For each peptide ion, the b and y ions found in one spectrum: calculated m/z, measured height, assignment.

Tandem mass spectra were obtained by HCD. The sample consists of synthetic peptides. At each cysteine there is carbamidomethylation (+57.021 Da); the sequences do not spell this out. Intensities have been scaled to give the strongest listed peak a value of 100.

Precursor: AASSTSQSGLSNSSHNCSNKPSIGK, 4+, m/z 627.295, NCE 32
mz: 143.08 | height: 58.0 | id: b2
mz: 147.11 | height: 6.0 | id: y1
mz: 204.13 | height: 8.0 | id: y2
mz: 230.11 | height: 18.0 | id: b3
mz: 317.15 | height: 5.0 | id: b4
mz: 317.22 | height: 3.0 | id: y3
mz: 472.56 | height: 3.0 | id: y13^3+
mz: 501.30 | height: 37.0 | id: y5
mz: 539.59 | height: 7.0 | id: y15^3+
mz: 552.78 | height: 2.0 | id: y10^2+
mz: 577.28 | height: 5.0 | id: y16^3+
mz: 596.29 | height: 10.0 | id: y17^3+
mz: 621.31 | height: 11.0 | id: y11^2+
mz: 625.30 | height: 16.0 | id: y18^3+
mz: 629.40 | height: 4.0 | id: y6
mz: 664.82 | height: 10.0 | id: y12^2+
mz: 667.99 | height: 6.0 | id: y19^3+
mz: 697.00 | height: 11.0 | id: y20^3+
mz: 708.34 | height: 20.0 | id: y13^2+
mz: 730.68 | height: 9.0 | id: y21^3+
mz: 743.44 | height: 4.0 | id: y7
mz: 759.69 | height: 3.0 | id: y22^3+
mz: 765.36 | height: 31.0 | id: y14^2+
mz: 777.34 | height: 7.0 | id: b9
mz: 788.70 | height: 5.0 | id: y23^3+
mz: 808.88 | height: 85.0 | id: y15^2+
mz: 830.47 | height: 5.0 | id: y8
mz: 865.42 | height: 19.0 | id: y16^2+
mz: 893.93 | height: 57.0 | id: y17^2+
mz: 937.44 | height: 100.0 | id: y18^2+
mz: 990.50 | height: 5.0 | id: y9
mz: 1001.47 | height: 15.0 | id: y19^2+
mz: 1044.99 | height: 19.0 | id: y20^2+
mz: 1095.51 | height: 4.0 | id: y21^2+
mz: 1104.55 | height: 7.0 | id: y10
mz: 1241.61 | height: 3.0 | id: y11

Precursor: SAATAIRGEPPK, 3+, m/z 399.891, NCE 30
mz: 147.11 | height: 15.0 | id: y1
mz: 159.08 | height: 55.0 | id: b2
mz: 171.11 | height: 4.0 | id: y3^2+
mz: 230.11 | height: 7.0 | id: b3
mz: 244.17 | height: 41.0 | id: y2
mz: 341.22 | height: 80.0 | id: y3
mz: 434.26 | height: 16.0 | id: y8^2+
mz: 484.78 | height: 40.0 | id: y9^2+
mz: 520.30 | height: 100.0 | id: y10^2+
mz: 555.82 | height: 18.0 | id: y11^2+
mz: 671.38 | height: 14.0 | id: b7
mz: 683.38 | height: 4.0 | id: y6
mz: 867.50 | height: 9.0 | id: y8
mz: 968.55 | height: 3.0 | id: y9

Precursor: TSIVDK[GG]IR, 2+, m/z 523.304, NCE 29
mz: 175.12 | height: 9.0 | id: y1
mz: 189.09 | height: 21.0 | id: b2
mz: 288.20 | height: 6.0 | id: y2
mz: 302.17 | height: 12.0 | id: b3
mz: 372.72 | height: 5.0 | id: y5^2+
mz: 401.24 | height: 3.0 | id: b4
mz: 429.26 | height: 12.0 | id: y6^2+
mz: 472.78 | height: 4.0 | id: y7^2+
mz: 530.34 | height: 12.0 | id: y3
mz: 645.37 | height: 70.0 | id: y4
mz: 744.44 | height: 100.0 | id: y5
mz: 758.40 | height: 1.0 | id: b6
mz: 857.52 | height: 34.0 | id: y6
mz: 944.55 | height: 6.0 | id: y7

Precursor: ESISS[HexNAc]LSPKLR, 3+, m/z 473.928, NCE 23
mz: 175.12 | height: 24.0 | id: y1
mz: 217.08 | height: 47.0 | id: b2
mz: 288.20 | height: 6.0 | id: y2
mz: 300.70 | height: 6.0 | id: y5^2+
mz: 330.17 | height: 13.0 | id: b3
mz: 357.24 | height: 15.0 | id: y6^2+
mz: 417.20 | height: 11.0 | id: b4
mz: 502.29 | height: 5.0 | id: y7^2+
mz: 513.35 | height: 100.0 | id: y4
mz: 545.81 | height: 46.0 | id: y8^2+
mz: 602.35 | height: 51.0 | id: y9^2+
mz: 645.87 | height: 18.0 | id: y10^2+
mz: 713.47 | height: 56.0 | id: y6